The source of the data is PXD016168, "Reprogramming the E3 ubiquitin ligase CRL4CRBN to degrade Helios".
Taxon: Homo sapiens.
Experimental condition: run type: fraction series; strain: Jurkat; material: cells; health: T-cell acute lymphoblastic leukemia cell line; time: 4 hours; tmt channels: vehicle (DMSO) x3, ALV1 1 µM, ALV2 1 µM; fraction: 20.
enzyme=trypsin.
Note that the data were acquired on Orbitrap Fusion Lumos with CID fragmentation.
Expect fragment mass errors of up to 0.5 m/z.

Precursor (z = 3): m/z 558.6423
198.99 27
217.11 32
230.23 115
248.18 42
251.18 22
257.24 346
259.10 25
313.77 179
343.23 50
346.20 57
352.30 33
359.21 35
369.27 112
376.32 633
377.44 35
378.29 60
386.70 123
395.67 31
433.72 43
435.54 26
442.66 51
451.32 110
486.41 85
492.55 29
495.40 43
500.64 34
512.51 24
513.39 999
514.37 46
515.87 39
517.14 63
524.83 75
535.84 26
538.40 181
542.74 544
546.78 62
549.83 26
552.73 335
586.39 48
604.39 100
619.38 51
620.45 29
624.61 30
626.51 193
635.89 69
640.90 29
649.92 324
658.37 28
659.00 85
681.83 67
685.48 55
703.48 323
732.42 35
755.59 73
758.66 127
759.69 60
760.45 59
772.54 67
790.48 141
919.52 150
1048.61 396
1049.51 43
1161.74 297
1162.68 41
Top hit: [TMT6plex]-EASSVSEELHK[TMT6plex] (very strong, 99%)
Mods: a TMT 6/10/11-plex tag on the N-terminus and a TMT 6/10/11-plex tag on K11; Elemental formula: C66[13C]8H122N16[15N]2O25; Error: +0.8 ppm; Source protein: Alpha-ketoglutarate-dependent dioxygenase FTO (FTO, Q9C0B1); Protein positions: 53-63; Observed mass: 1672.905 Da; Order taken from the database: A2-S4
Fragment matches:
y2 513.39
y1 376.32
b8 1048.61
y2^2 257.24
p-H2O^3 552.73
b10^2 649.92
b5 703.48
b9 1161.74
y3 626.51
y3^2 313.77
b7 919.52
b6 790.48
y8^3 or b6-H2O^2 386.70
b7-H2O^2 451.32
b4 604.39
y6^2 486.41
b8^2 524.83
y4 755.59
y4^2 378.29
b5-H2O 685.48
b5-H2O^2 343.23
b4-H2O 586.39
y2 M+1 514.37
b8 M+1 1049.51
y2-H2O 495.40
b9 M+1 1162.68
b8-H2O^2 515.87
b1 359.21
y1 M+1 377.44
b5^2 352.30
b10-H2O^2 640.90
y10^2 658.37
y7^2 535.84